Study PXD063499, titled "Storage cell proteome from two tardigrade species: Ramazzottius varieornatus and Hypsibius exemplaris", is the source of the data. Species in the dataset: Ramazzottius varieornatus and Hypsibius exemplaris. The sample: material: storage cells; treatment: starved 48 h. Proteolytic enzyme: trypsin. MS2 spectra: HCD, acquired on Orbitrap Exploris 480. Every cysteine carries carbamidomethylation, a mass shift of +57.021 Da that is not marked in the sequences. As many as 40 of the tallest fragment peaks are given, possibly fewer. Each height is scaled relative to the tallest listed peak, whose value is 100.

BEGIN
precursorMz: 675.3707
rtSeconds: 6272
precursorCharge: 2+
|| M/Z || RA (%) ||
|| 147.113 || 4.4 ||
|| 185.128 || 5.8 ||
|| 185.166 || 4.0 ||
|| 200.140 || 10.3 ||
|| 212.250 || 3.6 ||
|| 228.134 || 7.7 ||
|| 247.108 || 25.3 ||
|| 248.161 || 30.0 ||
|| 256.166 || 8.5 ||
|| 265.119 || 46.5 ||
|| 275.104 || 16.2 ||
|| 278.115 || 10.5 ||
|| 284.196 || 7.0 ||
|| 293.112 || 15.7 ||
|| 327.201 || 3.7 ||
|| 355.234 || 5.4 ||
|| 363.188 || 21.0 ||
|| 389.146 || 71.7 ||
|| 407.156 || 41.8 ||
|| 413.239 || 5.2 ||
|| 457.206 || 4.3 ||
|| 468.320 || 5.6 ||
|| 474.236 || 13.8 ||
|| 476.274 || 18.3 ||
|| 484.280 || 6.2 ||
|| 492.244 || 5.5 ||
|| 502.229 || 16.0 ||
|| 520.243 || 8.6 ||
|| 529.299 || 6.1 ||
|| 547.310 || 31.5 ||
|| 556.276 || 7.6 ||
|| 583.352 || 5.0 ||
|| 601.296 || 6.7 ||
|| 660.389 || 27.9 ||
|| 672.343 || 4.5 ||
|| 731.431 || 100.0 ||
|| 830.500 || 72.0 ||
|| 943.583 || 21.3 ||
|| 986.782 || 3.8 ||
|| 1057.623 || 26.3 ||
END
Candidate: EYNLVAIALDTK
Confidence: secure
Mass error: +2.2 ppm
Matched intensity: 89%
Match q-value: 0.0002
Protein: Pyruvate kinase (RvY_03701-1, A0A1D1UUN2)
Protein's organism: Ramazzottius varieornatus
Measured neutral mass: 1348.727 Da
Residues whose order the peaks leave open: E1-Y2
Peak labels:
731.431  y7
830.500  y8
389.146  b3-H2O
265.119  a2
407.156  b3
547.310  y5
248.161  y2
660.389  y6
1057.623  y10
943.583  y9
363.188  y3
476.274  y4
275.104  b2-H2O
502.229  b4-H2O
293.112  b2
278.115  int(YN)
200.140  int(NL-CO)
520.243  b4
256.166  int(AIA)
228.134  int(NL)
284.196  int(LVA)
601.296  b5-H2O
529.299  y5-H2O
185.128  int(AI)
492.244  a4
355.234  int(VAIA)
413.239  int(IALD)
147.113  y1
327.201  int(NLV)